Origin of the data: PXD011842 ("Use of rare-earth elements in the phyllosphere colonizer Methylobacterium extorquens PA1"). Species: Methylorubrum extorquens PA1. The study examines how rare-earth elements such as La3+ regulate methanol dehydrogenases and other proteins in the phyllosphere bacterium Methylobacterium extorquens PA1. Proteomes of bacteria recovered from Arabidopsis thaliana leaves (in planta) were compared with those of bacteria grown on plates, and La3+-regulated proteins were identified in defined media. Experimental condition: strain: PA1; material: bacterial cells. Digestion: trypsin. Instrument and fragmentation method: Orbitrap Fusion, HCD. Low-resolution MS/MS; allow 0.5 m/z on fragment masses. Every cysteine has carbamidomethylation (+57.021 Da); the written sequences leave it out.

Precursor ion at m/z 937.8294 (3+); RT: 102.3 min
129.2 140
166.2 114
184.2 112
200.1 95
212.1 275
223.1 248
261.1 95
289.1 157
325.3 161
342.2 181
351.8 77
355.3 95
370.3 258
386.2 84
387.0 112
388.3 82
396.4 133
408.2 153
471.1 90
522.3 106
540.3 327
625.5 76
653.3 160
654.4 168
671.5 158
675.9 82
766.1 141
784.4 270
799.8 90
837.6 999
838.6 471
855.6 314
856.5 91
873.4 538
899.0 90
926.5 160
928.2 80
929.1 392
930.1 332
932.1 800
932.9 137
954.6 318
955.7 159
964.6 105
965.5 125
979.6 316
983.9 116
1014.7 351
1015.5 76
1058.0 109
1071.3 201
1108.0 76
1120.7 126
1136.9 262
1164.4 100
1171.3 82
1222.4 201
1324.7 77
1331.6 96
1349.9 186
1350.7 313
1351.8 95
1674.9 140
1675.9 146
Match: [Formyl]-HGFTSLLAVIAPNLPCKPNTLMFNK - 0.85
PTMs: formylation on the N-terminus
Error: +1.9 ppm
Intensity explained: 53%
Cleavages seen: 11 of 24
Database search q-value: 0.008
Protein: 5,6,7,8-tetrahydromethanopterin hydro-lyase (Mchl_2169, B7KXE2)
Species: Methylorubrum extorquens
Neutral mass: 2810.466 Da
Stretches of unproven order: S5-L6, P12-K17, P18-K25
Peak annotations:
129.2 140 y1-H2O
166.2 114 b1
184.2 112 unassigned
200.1 95 unassigned
212.1 275 unassigned
223.1 248 b2
261.1 95 unassigned
289.1 157 unassigned
325.3 161 unassigned
342.2 181 a3
351.8 77 unassigned
355.3 95 unassigned
370.3 258 b3
386.2 84 unassigned
387.0 112 unassigned
388.3 82 unassigned
396.4 133 unassigned
408.2 153 unassigned
471.1 90 unassigned
522.3 106 y4-NH3
540.3 327 b5-H2O
625.5 76 unassigned
653.3 160 b6-H2O or y17^3+
654.4 168 unassigned
671.5 158 b6
675.9 82 unassigned
766.1 141 unassigned
784.4 270 b7
799.8 90 unassigned
837.6 999 y14^2+
838.6 471 unassigned
855.6 314 b8
856.5 91 b8 isotope
873.4 538 y15^2+
899.0 90 unassigned
926.5 160 unassigned
928.2 80 unassigned
929.1 392 y16^2+
930.1 332 unassigned
932.1 800 prec-H2O^3+
932.9 137 unassigned
954.6 318 b9
955.7 159 b9 isotope
964.6 105 y8
965.5 125 unassigned
979.6 316 unassigned
983.9 116 unassigned
1014.7 351 y18^2+
1015.5 76 unassigned
1058.0 109 unassigned
1071.3 201 y19^2+
1108.0 76 unassigned
1120.7 126 b11-H2O
1136.9 262 unassigned
1164.4 100 unassigned
1171.3 82 y21^2+
1222.4 201 unassigned
1324.7 77 unassigned
1331.6 96 unassigned
1349.9 186 b13 or y11
1350.7 313 unassigned
1351.8 95 unassigned
1674.9 140 unassigned
1675.9 146 unassigned